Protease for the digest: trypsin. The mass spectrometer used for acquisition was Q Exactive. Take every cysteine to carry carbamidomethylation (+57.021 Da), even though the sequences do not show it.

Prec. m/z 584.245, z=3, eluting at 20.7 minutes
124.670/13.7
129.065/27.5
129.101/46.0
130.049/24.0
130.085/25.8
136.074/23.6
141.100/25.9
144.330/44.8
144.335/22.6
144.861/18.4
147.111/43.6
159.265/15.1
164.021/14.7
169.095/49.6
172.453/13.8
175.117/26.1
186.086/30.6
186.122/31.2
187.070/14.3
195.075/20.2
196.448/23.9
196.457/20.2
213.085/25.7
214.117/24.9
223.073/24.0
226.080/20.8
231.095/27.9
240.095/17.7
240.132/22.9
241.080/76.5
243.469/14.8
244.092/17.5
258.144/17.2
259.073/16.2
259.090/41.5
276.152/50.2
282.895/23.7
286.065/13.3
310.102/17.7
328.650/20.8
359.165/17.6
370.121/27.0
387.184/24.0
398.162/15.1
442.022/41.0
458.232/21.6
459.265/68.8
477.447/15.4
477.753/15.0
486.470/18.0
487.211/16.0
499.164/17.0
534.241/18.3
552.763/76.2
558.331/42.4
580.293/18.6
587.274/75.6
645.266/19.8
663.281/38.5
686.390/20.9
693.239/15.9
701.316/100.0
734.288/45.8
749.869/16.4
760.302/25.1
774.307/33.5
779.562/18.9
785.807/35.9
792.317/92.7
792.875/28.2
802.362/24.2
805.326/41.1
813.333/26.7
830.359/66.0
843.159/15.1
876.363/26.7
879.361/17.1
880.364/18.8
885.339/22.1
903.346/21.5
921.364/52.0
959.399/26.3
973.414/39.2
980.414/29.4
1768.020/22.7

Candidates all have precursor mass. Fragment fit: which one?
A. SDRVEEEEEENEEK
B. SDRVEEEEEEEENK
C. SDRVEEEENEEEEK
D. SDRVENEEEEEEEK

D

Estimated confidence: 0.99
Annotated peaks:
ion	m/z
y1	147.111
y2	276.152
y4	534.241
y5	663.281
y6	792.317
y7	921.364
b3	359.165
b4	458.232
b5	587.274
b6	701.316
b7	830.359
b8	959.399
y1-H2O	129.101
y1-NH3	130.085
y2-H2O	258.144
y3-H2O	387.184
y5-H2O	645.266
y6-H2O	774.307
y7-H2O	903.346
b7-NH3	813.333
a7	802.362